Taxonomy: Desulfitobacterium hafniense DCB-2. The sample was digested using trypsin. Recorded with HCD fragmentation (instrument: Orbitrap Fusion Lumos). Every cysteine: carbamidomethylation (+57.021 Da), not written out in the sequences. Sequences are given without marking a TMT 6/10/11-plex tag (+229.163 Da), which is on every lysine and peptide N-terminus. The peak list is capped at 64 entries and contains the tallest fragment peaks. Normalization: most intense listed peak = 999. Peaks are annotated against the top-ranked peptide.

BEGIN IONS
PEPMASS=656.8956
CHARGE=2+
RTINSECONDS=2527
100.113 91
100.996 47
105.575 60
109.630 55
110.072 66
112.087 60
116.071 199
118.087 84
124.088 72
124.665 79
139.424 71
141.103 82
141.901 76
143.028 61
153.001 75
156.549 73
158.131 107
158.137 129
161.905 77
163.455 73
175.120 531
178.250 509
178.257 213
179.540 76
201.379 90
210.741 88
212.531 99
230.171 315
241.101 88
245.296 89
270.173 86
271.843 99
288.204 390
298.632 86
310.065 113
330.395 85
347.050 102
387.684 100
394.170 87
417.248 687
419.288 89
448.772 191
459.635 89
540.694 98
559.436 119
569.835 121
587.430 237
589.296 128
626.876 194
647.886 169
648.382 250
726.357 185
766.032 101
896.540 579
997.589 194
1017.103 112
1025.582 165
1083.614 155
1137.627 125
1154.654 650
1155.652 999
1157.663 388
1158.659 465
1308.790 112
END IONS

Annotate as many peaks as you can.
mz,ion
175.12,y1
288.20,y2
417.25,y3
589.30,y5
726.36,y6
587.43,b1
896.54,b4
448.77,b4++
1025.58,b5
569.84,b6++
559.44,a1
997.59,a5
647.89,precursor-H2O++
648.38,precursor-NH3++
110.07,immonium H
112.09,immonium R-NH3
230.17,intact tag

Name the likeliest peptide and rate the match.
KHGDELR [0.95]

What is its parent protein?
RNA binding S1 domain protein (Dhaf_2903, B8FYK3), residues 270 to 276.